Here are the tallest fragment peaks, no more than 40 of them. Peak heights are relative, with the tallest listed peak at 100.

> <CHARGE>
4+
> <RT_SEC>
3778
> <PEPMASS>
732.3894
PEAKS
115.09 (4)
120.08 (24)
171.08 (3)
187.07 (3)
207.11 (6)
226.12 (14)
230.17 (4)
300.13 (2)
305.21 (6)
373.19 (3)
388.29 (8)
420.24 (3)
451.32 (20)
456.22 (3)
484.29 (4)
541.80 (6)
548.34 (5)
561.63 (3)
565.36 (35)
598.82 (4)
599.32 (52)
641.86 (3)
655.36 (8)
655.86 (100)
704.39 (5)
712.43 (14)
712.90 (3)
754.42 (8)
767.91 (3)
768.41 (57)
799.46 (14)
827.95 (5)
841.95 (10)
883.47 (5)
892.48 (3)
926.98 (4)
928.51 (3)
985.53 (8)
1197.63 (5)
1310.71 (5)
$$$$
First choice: [TMTpro]-DK[TMTpro]DDDLPQFTSAGESFNK[TMTpro], 99%
Molecular formula: C110[13C]21H203N25[15N]6O43; Theoretical neutral mass: 2925.5178 Da; Error: +3.7 ppm; Matched intensity: 86%; Backbone bonds with an ion: 15 of 17; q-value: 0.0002; Neutral mass: 2925.528 Da
Explained peaks:
120.08  immonium F
187.07  int GE
226.12  int PQ
305.21  intact tag
373.19  int PQF
420.24  b1
451.32  y1
484.29  b3++
541.80  b4++
548.34  y2-NH3
565.36  y2
599.32  b5++
655.86  b6++
704.39  b7++
712.43  y3
768.41  b8++
799.46  y4
841.95  b9++
883.47  b10-H2O++
892.48  b10++
926.98  b11-H2O++
928.51  y5
985.53  y6
1197.63  b5
1310.71  b6

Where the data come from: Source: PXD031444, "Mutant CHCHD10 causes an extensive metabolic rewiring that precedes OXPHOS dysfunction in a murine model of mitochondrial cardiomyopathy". The analysed material came from Mus musculus. Sample details: material: heart. Proteolytic enzyme: trypsin. Fragmentation by HCD; spectra measured on Orbitrap Fusion Lumos.